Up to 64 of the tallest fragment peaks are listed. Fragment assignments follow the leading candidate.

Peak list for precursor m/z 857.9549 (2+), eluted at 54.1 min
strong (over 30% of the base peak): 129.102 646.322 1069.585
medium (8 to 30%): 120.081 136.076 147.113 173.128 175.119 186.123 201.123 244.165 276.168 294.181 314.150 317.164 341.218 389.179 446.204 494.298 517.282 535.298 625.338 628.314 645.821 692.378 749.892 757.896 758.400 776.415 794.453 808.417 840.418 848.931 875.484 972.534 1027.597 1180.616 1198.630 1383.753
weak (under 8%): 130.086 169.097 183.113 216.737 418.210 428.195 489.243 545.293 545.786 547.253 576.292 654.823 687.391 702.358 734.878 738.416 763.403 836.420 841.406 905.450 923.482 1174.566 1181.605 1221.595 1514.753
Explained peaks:
y1	147.113
y2	294.181
y4	494.298
y5	625.338
y6	738.416
y7	875.484
y8	972.534
y9	1069.585
y9 2+	535.298
y10	1198.630
y12	1383.753
y12 2+	692.378
y13 2+	757.896
y14 2+	808.417
b2	201.123
b4	389.179
b5	517.282
b6	646.322
b8	840.418
b9 2+	489.243
b10 2+	545.786
b11	1221.595
b12 2+	654.823
y1-H2O	129.102
y1-NH3	130.086
y10-H2O	1180.616
y10-NH3	1181.605
b2-H2O	183.113
b3-H2O	314.150
b6-H2O	628.314
b12-H2O 2+	645.821
b13-H2O 2+	702.358
a2	173.128
internal-GK	186.123
internal-MGK	317.164
internal-TMGK	418.210
internal-MGKE	446.204
internal-PPHLM	576.292
imm. F	120.081
y13 2+ 13C	758.400
Proposed peptide: VTMGKEPPHLMSIFK [99%]
Elemental formula: C78H127N19O20S2
Monoisotopic mass: 1713.8946 Da
Bonds covered: 14 of 14
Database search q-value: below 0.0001
Source protein: Villin-1 (Vil1, Q62468)
Stretches of unproven order: none

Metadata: Derived from Mus musculus. Conditions of this sample: strain: C57BL/6; material: jejunum enterocytes. The enzyme used for digestion was trypsin. The experiment used HCD for fragmentation.